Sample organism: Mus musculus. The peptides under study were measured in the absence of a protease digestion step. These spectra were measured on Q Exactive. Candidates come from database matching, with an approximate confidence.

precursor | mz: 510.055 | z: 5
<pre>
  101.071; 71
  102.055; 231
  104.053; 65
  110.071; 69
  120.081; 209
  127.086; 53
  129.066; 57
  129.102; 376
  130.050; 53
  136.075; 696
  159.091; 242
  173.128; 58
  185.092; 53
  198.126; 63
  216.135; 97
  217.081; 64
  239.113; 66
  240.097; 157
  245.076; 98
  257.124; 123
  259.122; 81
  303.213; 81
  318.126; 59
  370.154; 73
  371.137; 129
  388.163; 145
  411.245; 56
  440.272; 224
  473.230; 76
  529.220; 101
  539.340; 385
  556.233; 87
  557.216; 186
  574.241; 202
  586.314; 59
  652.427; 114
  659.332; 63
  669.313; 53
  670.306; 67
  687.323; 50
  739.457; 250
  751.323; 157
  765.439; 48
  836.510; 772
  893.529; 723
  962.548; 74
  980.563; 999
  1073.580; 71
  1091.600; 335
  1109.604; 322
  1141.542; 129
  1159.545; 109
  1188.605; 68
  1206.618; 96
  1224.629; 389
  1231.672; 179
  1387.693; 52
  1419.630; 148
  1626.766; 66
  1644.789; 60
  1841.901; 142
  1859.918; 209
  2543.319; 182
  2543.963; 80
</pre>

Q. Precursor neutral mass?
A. (m/z − 1.00728) × 5 = 2545.239 Da.

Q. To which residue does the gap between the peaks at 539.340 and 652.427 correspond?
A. The difference is 113.087, which corresponds to leucine or isoleucine (L/I), residue mass 113.084.

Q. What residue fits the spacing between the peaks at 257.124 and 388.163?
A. The gap is 131.039, which matches methionine (M), residue mass 131.040.

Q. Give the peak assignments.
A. 303.213 (y2 +RK), 440.272 (y3 +H), 539.340 (y4 +V), 652.427 (y5 +I), 739.457 (y6 +S), 836.510 (y7 +P), 893.529 (y8 +G), 980.563 (y9 +S), 1109.604 (y10 +E), 1224.629 (y11 +D), 1387.693 (y12 +Y), 1644.789 (y14 +QE), 1859.918 (y16 +SK), 257.124 (b2 +QQ), 388.163 (b3 +M), 574.241 (b4 +W), 687.323 (b5 +I), 1159.545 (b9), 129.102 (y1-H2O), 962.548 (y9-H2O), 1091.600 (y10-H2O), 1206.618 (y11-H2O), 1626.766 (y14-H2O), 1841.901 (y16-H2O), 239.113 (b2-H2O), 240.097 (b2-NH3), 370.154 (b3-H2O), 371.137 (b3-NH3), 556.233 (b4-H2O), 557.216 (b4-NH3), 669.313 (b5-H2O), 670.306 (b5-NH3), 1141.542 (b9-H2O), 1419.630 (b11-H2O), 101.071 (a1), 659.332 (a5), 185.092 (internal-PS), 216.135 (internal-SK), 217.081 (internal-ES), 245.076 (internal-DE), 318.126 (internal-MW), 473.230 (internal-SKQE), 102.055 (imm. E), 104.053 (imm. M), 110.071 (imm. H), 136.075 (imm. Y), 159.091 (imm. W)

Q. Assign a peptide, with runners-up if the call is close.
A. QQMWISKQEYDESGPSIVHRK - 99%